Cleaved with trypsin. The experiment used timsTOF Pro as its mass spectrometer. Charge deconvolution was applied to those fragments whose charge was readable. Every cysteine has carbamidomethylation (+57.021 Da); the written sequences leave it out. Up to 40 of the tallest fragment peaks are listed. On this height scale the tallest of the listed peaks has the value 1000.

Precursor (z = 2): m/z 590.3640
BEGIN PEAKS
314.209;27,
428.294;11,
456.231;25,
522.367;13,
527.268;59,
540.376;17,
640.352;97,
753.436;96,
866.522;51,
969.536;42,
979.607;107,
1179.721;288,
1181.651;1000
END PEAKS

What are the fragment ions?
m/z 456.231: y4
m/z 527.268: y5
m/z 640.352: y6
m/z 753.436: y7
m/z 866.522: y8
m/z 979.607: y9
m/z 314.209: b3
m/z 540.376: b5
m/z 522.367: b5-H2O
m/z 1179.721: parent

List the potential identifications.
TVILLLAHGSR (confident, 99%)

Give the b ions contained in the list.
b3 and b5.

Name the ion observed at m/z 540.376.
Identity of m/z 540.376: b5 - the first 5 residues (TVILL), charge 1+.

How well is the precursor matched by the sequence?
Error -0.1 ppm vs. calculated m/z 590.3640.